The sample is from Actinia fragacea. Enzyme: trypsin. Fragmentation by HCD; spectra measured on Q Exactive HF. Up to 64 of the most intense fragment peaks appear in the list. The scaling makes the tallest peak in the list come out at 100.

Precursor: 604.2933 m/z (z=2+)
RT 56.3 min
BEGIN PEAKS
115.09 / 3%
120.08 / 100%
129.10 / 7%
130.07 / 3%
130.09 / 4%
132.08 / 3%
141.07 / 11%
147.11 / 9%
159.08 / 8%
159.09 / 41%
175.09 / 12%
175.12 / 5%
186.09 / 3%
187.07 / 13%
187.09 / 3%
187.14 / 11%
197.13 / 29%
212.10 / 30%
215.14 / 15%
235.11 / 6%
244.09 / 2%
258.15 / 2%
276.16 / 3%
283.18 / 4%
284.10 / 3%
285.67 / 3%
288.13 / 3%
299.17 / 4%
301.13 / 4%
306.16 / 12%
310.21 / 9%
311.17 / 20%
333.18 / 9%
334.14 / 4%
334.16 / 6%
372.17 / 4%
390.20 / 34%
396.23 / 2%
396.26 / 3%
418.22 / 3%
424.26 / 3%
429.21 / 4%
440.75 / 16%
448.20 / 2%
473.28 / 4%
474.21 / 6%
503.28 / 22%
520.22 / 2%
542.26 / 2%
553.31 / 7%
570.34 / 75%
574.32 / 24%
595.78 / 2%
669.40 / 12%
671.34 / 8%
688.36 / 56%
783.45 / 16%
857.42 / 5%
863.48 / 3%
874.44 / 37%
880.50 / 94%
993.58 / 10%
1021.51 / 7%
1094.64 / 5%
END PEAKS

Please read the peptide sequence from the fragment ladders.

Converting the precursor at m/z 604.2933 (2+) to neutral mass gives 1206.572 Da.

y series, C-terminal end first, starting from the mass of water plus a proton (19.018):
y1 147.11: +128.09 = K
y2 276.16: +129.05 = E
y3 333.18: +57.02 = G
y4 390.20: +57.02 = G
y5 503.28: +113.08 = L/I
y6 574.32: +71.04 = A
y7 688.36: +114.04 = N
y8 874.44: +186.08 = W
y9 1021.51: +147.07 = F
The last y ion falls 186.07 short of MH+, which corresponds to perhaps W, or A + D, or E + G (order unknown)

b ladder, starting at 1.007 for a proton, read from the N-terminus:
b? 187.07: +186.06 = perhaps W, or A + D, or E + G (order unknown)
b? 334.14: +147.07 = F
b? 520.22: +186.08 = W

From these steps alone: {186.06}FWNALGGEK. Read L as L or I.

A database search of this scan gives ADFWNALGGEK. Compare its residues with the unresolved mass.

Gap 186.06 -> AD (186.064)
Whole peptide: calculated 1206.567 Da, measured 1206.572.

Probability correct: 99%
Fragment assignments: 120.08 Imm-F, 129.10 y1-18, 130.09 y1-17, 147.11 y1, 159.08 a2, 159.09 Imm-W, 186.09 int. NA, 187.07 b2, 244.09 int. GGE, 258.15 y2-18, 276.16 y2, 299.17 int. NAL, 301.13 int. WN, 333.18 y3, 334.14 b3, 372.17 int. WNA, 390.20 y4, 429.21 y8-17^2, 448.20 int. FWN, 503.28 y5, 520.22 b4, 574.32 y6, 595.78 prec-17^2, 671.34 y7-17, 688.36 y7, 857.42 y8-17, 874.44 y8, 1021.51 y9